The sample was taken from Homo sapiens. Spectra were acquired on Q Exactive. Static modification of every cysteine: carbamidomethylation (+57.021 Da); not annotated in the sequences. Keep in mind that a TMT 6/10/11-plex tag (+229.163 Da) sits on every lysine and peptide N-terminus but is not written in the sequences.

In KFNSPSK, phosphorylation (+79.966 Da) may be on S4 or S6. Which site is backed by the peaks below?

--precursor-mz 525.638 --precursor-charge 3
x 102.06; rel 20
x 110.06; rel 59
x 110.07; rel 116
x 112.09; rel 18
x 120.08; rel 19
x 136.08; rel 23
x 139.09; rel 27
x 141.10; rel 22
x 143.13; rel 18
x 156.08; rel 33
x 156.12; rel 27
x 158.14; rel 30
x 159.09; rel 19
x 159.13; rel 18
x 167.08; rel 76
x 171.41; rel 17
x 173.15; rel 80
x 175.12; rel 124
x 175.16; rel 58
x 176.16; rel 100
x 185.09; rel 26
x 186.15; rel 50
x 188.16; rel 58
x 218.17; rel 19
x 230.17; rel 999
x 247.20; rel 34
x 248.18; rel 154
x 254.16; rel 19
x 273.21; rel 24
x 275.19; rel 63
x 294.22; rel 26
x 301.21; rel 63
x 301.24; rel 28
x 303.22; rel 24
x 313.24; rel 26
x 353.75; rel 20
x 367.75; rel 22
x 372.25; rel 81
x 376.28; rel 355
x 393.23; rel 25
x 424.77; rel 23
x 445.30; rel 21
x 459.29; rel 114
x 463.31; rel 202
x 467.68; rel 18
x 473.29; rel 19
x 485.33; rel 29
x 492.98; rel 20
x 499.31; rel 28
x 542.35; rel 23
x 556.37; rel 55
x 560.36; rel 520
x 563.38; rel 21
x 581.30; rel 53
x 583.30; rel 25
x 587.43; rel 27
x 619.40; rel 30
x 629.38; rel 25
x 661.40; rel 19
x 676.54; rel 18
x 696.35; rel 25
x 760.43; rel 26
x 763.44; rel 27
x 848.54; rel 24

With the modification on S4 there is a fit to y2+ at 463.31 and y3+ at 560.36; with it on S6 there is not. The site of modification is S4; the peptide is KFNS(ph)PSK.

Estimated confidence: very likely
Fragment annotation: 120.08 imm F; 230.17 tag ion; 294.22 b1++; 367.75 b2++; 376.28 y1+; 424.77 b3++; 445.30 y2-H2O+; 459.29 b4-H3PO4++; 463.31 y2+; 492.98 prec-H3PO4+++; 542.35 y3-H2O+; 560.36 y3+; 587.43 b1+; 629.38 y4-H3PO4+; 848.54 b3+